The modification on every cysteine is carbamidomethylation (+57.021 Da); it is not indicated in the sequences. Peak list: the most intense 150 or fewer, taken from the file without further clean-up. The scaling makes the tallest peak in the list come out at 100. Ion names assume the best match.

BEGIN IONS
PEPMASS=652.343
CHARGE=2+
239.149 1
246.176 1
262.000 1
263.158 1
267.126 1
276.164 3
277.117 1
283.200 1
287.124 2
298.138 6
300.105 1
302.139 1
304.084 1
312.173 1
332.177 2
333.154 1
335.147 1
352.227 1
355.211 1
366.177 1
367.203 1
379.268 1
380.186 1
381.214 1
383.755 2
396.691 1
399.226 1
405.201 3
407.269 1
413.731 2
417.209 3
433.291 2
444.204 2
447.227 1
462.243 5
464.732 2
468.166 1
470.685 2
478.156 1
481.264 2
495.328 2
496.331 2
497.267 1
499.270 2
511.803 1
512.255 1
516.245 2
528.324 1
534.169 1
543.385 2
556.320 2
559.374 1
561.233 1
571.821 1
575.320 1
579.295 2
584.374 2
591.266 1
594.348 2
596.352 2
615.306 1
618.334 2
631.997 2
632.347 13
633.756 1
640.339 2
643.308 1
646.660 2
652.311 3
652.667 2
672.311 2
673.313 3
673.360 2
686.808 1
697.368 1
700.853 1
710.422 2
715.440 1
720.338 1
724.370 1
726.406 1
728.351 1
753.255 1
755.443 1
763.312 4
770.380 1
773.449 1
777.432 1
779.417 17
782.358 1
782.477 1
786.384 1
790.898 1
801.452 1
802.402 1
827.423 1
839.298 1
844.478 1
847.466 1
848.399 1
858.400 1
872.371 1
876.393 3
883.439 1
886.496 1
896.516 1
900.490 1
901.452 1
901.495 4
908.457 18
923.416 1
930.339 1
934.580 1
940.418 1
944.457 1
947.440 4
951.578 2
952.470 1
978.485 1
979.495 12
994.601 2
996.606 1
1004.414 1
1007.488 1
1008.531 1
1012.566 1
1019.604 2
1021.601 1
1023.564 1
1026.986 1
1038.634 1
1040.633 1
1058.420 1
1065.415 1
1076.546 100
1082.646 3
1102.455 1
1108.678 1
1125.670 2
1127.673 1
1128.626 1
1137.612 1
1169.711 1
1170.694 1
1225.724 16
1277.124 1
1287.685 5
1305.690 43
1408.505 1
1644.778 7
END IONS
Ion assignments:
- 276.164: y2
- 277.117: int(EF)
- 298.138: int(PAE)
- 462.243: y3
- 615.306: int(PAEFGI)
- 632.347: y5
- 779.417: y6
- 908.457: y7
- 979.495: y8
- 1076.546: y9
Possible peptides: {"AGVPAEFGIWTR": "very strong, 99%"}
Modified residues: none; Calculated mass: 1302.6721 Da; Bond coverage: 7 of 11; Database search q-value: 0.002; Species: Rattus norvegicus; Termini: one end was not made by the enzyme; Residues the ladder does not order: A1-V3, G8-I9, T11-R12

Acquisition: The sample was sourced from Rattus norvegicus. Sample conditions: material: mesenteric artery; extract: anti-acetylated tubulin immunoprecipitation, trypsin and Glu-C digest. enzyme=trypsin. These spectra were measured on timsTOF Pro. Charge deconvolution was applied to those fragments whose charge was readable.